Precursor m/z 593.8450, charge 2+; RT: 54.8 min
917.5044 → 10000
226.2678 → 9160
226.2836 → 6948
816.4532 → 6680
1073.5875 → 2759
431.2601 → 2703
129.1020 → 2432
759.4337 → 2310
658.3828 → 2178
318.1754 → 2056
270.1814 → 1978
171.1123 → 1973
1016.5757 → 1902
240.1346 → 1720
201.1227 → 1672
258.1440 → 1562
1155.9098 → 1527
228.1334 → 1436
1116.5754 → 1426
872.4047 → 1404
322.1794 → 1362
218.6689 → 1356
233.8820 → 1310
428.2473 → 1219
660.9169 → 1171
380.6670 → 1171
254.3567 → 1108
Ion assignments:
917.5044 → y9+
816.4532 → y8+
1073.5875 → y11+
431.2601 → y4+
129.1020 → y1-H2O+
759.4337 → y7+
658.3828 → y6+
318.1754 → y3+
270.1814 → b3+
171.1123 → b2+
1016.5757 → y10+
240.1346 → GVT-H2O internal
201.1227 → VT internal
258.1440 → GVT internal
228.1334 → VQ internal
428.2473 → b5+
Rank 1: LGVTGTVQLGNK
Match probability: 0.99
Molecular formula: C51H91N15O17; Theoretical neutral mass: 1185.6717 Da; Share of listed intensity explained: 61%; Source protein: NAD(P)-binding domain-containing protein (CHLRE_06g269050v5, A0A2K3DN68); Neutral mass: 1185.675 Da; Residues the ladder does not order: V7-Q8, G10-K12

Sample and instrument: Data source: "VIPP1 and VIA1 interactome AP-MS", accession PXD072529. The study's record names Synechocystis sp. PCC 6803 and Chlamydomonas reinhardtii. The sample: extract: co-immunoprecipitation eluate, in-gel trypsin digest. Peptides were produced with trypsin as the protease. How were the ions fragmented? By HCD.